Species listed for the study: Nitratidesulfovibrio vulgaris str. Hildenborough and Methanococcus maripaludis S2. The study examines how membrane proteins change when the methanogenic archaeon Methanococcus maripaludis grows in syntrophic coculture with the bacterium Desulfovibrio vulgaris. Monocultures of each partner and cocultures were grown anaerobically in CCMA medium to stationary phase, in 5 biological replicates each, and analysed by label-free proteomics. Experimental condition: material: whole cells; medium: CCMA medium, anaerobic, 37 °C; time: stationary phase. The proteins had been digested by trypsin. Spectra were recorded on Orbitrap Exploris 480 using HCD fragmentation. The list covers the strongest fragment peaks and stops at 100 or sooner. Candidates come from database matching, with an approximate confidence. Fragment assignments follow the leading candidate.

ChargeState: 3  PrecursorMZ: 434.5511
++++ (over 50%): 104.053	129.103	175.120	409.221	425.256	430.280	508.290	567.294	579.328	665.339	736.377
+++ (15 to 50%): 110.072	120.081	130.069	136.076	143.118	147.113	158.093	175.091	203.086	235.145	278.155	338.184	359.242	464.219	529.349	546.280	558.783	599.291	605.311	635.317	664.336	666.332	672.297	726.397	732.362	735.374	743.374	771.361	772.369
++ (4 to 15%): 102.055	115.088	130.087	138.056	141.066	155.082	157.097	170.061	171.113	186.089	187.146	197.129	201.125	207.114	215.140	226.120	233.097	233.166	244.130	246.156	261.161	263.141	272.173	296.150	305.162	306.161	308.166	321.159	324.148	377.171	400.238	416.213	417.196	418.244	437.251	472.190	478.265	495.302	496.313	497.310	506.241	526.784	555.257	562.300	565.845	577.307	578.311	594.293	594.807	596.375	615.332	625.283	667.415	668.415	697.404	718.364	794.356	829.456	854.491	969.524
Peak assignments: y1 +R = 175.120, y2 +Y = 338.184, y3 +A = 409.221, y4 +V = 508.290, y5 +A = 579.328, y6 +F = 726.397, y7 +K = 854.491, y8 +D = 969.524, y9++ +M[+15.9949] = 558.783, y10++ +A = 594.293, b2 +NA = 186.089, b7 = 794.356, y2-NH3 = 321.159, y5-NH3 = 562.300, y9-CH4SO++ = 526.784, b10-H2O++ = 555.257, a2 = 158.093, imm. M = 104.053, imm. F = 120.081, imm. Y = 136.076
Assignment: NAM[+15.9949]DKFAVAYR
Confidence in the match: 0.99
PTMs: oxidation on M3
Calculated mass: 1300.6234 Da
Share of listed intensity explained: 33%
Backbone bonds with an ion: 10 of 10
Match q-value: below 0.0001
Protein match: Iron-sulfur cluster-binding protein (DVU_3033, Q726S3)
Taxon: Nitratidesulfovibrio vulgaris
Residues the ladder does not order: none
Probably mixed in: MASLGEMK (2+, m/z 433.71): y1 = 147.113, b2 = 203.086, y2 = 278.155, y4 = 464.219, y5 = 577.307, y6 = 664.336, y7 = 735.374